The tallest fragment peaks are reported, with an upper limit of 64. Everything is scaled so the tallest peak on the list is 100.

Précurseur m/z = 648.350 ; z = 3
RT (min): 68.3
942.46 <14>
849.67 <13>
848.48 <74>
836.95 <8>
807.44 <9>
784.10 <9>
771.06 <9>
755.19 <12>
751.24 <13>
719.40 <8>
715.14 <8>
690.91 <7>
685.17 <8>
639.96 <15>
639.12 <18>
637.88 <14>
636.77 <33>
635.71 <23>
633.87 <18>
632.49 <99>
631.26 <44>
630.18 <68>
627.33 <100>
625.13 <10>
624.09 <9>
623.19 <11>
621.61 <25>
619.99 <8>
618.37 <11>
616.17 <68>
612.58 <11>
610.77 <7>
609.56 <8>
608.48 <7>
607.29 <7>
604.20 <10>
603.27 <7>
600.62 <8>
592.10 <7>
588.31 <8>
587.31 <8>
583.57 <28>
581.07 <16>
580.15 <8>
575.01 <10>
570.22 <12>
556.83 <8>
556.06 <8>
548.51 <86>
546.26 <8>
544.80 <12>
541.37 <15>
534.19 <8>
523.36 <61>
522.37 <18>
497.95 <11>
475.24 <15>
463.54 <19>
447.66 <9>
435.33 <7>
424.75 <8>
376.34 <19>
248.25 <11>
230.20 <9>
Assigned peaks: 435.33 = y3 +FLR, 751.24 = y7, 376.34 = y7++, 848.48 = y8 +P, 424.75 = y8++, 627.33 = b3 +[+229.1629]-YPH, 463.54 = b6++ +LGQ, 548.51 = b7++ +K[+42.0106], 755.19 = b12++, 849.67 = y8 isotope
Best match: [+229.1629]-YPHLGQK[+42.0106]PGGSDFLR [highly likely, 90%]
PTMs: a TMT 6/10/11-plex tag on the N-terminus and acetylation on K7 | Share of listed intensity explained: 28% | Protein: cAMP-regulated phosphoprotein 19 (ARPP19, P56211) | Taxon: Homo sapiens

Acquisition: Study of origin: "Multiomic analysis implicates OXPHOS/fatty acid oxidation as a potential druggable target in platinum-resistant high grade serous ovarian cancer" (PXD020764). Sample source (organism): Homo sapiens. Experimental condition: material: cells; health: high grade serous ovarian cancer; extract: acetyl-lysine peptide enrichment (acetylome); multiplexed conditions: cell line pairs (platinum-sensitive and resistant), carboplatin 8 h, 24 h or vehicle, plus bridge channel. The peptides come from proteins digested with trypsin. Note that the data were acquired on Orbitrap Fusion with CID fragmentation. Fragments were measured at unit resolution, so match them within 0.5 m/z.